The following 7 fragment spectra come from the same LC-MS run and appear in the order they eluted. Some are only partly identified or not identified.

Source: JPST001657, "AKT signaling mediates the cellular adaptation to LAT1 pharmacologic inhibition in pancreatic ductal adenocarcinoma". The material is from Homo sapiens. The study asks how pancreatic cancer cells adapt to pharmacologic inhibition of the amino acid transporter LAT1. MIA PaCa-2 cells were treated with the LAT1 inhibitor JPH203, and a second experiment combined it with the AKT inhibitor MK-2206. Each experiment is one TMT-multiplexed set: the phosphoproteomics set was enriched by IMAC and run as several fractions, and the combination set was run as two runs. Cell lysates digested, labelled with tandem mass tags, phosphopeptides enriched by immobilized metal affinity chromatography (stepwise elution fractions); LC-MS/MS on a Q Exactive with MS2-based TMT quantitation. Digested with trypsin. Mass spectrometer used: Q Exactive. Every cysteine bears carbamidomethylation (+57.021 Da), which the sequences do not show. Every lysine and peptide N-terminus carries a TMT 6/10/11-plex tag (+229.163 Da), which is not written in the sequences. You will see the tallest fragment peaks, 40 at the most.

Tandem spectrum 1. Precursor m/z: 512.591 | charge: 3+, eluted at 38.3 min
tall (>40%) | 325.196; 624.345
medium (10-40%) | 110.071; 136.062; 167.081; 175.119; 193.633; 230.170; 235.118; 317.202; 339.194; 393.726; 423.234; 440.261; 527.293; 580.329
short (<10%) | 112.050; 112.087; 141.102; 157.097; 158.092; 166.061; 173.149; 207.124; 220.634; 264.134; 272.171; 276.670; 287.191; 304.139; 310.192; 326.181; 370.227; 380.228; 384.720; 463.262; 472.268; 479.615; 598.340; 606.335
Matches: {"SPPS[Phospho]PHPSPPAR": "99%"}
Modifications: phosphorylation on S4
Chemical formula: C62[13C]4H104N18[15N]O21P
Residues the ladder does not order: P2-H6, P9-A11
Peak assignments: 175.119: y1+ +R | 440.261: y4+ +PPA | 220.634: y4++ | 527.293: y5+ +S | 624.345: y6+ +P | 317.202: b1+ +S | 158.092: y1-NH3+ | 325.196: y3-H2O+ | 326.181: y3-NH3+ | 423.234: y4-NH3+ | 606.335: y6-H2O+ | 580.329: b4-H3PO4+ | 207.124: PH-CO internal | 235.118: PH internal | 110.071: immonium H | 112.087: immonium R-NH3 | 230.170: tag ion

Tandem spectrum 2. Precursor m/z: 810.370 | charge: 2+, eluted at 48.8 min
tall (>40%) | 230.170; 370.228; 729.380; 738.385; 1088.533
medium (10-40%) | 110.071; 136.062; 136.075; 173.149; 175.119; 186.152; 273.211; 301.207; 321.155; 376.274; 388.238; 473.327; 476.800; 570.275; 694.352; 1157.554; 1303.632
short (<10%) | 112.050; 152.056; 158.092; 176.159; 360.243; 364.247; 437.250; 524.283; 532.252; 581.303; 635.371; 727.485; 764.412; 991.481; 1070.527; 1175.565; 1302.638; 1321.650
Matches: {"AS[Phospho]PPAESM[Oxidation]SVYR": "95%", "ASPPAES[Phospho]M[Oxidation]SVYR": "5%"}
These differ only in where the modification sits.
Modifications: phosphorylation on S2 and oxidation on M8
Chemical formula: C63[13C]4H108N16[15N]O25PS
Residues the ladder does not order: S2-M8, V10-Y11
Peak assignments (best match): 175.119: y1+ +R | 437.250: y3+ +VY | 524.283: y4+ +S | 301.207: b1+ +A | 158.092: y1-NH3+ | 321.155: y2-NH3+ | 694.352: y6-CH4SO+ | 991.481: y9-CH4SO+ | 1088.533: y10-CH4SO+ | 370.228: b2-H3PO4+ | 635.371: b5-H3PO4+ | 764.412: b6-H3PO4+ | 273.211: a1+ | 136.075: immonium Y | 230.170: tag ion

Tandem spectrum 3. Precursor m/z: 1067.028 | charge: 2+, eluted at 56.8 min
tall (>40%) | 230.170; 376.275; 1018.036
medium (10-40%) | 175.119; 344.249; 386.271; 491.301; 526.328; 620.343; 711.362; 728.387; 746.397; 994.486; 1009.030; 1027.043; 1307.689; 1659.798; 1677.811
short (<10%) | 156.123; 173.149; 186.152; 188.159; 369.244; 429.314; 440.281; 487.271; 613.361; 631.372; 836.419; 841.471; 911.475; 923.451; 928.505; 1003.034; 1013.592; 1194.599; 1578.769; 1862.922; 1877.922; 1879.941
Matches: {"RAS[Phospho]SDLSIASSEEDK": "50%", "RASS[Phospho]DLSIASSEEDK": "30%", "RASSDLS[Phospho]IASSEEDK": "20%"}
These differ only in where the modification sits.
Peak assignments (best match): 376.275: y1+ +K | 491.301: y2+ +D | 620.343: y3+ +E | 836.419: y5+ +SE | 923.451: y6+ +S | 994.486: y7+ +A | 1194.599: y9+ +SI | 1307.689: y10+ +L | 386.271: b1+ +R | 1578.769: y13-H3PO4+ | 440.281: b2-NH3+ | 526.328: b3-H3PO4+ | 613.361: b4-H3PO4+ | 728.387: b5-H3PO4+ | 841.471: b6-H3PO4+ | 928.505: b7-H3PO4+ | 1659.798: b14-H3PO4+ | 429.314: a2+ | 1018.036: prec-H3PO4++ | 230.170: tag ion

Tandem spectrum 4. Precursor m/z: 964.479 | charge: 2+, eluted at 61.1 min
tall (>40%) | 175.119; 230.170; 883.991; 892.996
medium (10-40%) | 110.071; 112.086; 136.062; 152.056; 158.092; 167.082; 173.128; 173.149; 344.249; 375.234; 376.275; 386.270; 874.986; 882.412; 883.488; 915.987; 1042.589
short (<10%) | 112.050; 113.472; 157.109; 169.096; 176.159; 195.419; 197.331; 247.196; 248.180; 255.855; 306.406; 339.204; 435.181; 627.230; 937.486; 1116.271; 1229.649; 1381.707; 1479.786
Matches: {"RM[Oxidation]S[Phospho]GEPIQTVESIR": "90%"}
Modifications: oxidation on M2 and phosphorylation on S3
Chemical formula: C74[13C]4H136N22[15N]O29PS
Residues the ladder does not order: M2-E5, P6-E11, S12-I13
Peak assignments: 175.119: y1+ +R | 375.234: y3+ +SI | 1042.589: y9+ | 386.270: b1+ +R | 157.109: y1-H2O+ | 158.092: y1-NH3+ | 112.086: immonium R-NH3 | 230.170: tag ion

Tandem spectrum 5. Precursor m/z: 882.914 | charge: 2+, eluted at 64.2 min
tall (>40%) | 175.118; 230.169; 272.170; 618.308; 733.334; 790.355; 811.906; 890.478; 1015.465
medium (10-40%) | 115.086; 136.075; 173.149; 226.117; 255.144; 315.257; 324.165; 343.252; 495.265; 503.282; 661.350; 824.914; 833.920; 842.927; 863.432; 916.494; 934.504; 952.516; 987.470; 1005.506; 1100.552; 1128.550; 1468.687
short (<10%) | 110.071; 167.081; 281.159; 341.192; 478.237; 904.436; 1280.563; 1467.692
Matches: {"LCDDGPQLPTS[Phospho]PR": "95%"}
Modifications: phosphorylation on S11
Chemical formula: C68[13C]4H119N19[15N]O27PS
Residues the ladder does not order: P6-Q7, P9-S11
Peak assignments: 175.118: y1+ +R | 272.170: y2+ +P | 343.252: b1+ +L | 503.282: b2+ +C | 618.308: b3+ +D | 733.334: b4+ +D | 790.355: b5+ +G | 1015.465: b7+ +PQ | 1128.550: b8+ +L | 255.144: y2-NH3+ | 341.192: y3-H3PO4+ | 934.504: y9-H3PO4+ | 315.257: a1+ | 987.470: a7+ | 1100.552: a8+ | 833.920: prec-H3PO4++ | 226.117: PQ internal | 230.169: tag ion

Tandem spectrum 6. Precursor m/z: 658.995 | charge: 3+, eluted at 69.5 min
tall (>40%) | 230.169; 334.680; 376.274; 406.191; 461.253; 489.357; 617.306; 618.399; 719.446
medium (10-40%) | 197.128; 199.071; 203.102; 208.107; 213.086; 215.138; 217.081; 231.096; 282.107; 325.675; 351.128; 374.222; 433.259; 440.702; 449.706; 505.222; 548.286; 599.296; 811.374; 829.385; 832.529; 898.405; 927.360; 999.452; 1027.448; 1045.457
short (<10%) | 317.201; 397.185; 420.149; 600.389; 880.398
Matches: {"SGSSS[Phospho]PDSEITELK": "98%"}
Modifications: phosphorylation on S5
Chemical formula: C74[13C]8H138N17[15N]2O34P
Residues the ladder does not order: S5-D7, S8-E9
Peak assignments: 376.274: y1+ +K | 489.357: y2+ +L | 618.399: y3+ +E | 719.446: y4+ +T | 832.529: y5+ +I | 317.201: b1+ +S | 374.222: b2+ +G | 461.253: b3+ +S | 548.286: b4+ +S | 927.360: b7+ +S[Phospho]PD | 600.389: y3-H2O+ | 617.306: b5-H3PO4+ | 829.385: b7-H3PO4+ | 1045.457: b9-H3PO4+ | 433.259: a3+ | 197.128: IT-H2O internal | 199.071: SE-H2O internal | 203.102: TE-CO internal | 213.086: PD internal | 215.138: IT internal | 217.081: SE internal | 231.096: TE internal | 230.169: tag ion

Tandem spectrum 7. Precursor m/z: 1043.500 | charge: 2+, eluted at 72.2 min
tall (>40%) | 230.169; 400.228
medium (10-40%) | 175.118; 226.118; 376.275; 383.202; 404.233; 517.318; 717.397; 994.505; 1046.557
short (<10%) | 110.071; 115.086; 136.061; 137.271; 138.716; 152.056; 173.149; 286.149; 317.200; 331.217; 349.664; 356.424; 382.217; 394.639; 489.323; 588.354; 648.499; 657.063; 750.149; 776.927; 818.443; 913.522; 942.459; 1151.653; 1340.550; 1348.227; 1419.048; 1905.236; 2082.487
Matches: {"SSLAETLDS[Phospho]TGSLDPQR": "50%", "SSLAETLDST[Phospho]GSLDPQR": "25%", "SSLAETLDSTGS[Phospho]LDPQR": "25%"}
These differ only in where the modification sits.
Peak assignments (best match): 175.118: y1+ +R | 400.228: y3+ +PQ | 317.200: b1+ +S | 404.233: b2+ +S | 517.318: b3+ +L | 588.354: b4+ +A | 717.397: b5+ +E | 818.443: b6+ +T | 1046.557: b8+ +LD | 286.149: y2-NH3+ | 382.217: y3-H2O+ | 383.202: y3-NH3+ | 942.459: y9-H3PO4+ | 913.522: b7-H2O+ | 489.323: a3+ | 994.505: prec-H3PO4++ | 226.118: PQ internal | 230.169: tag ion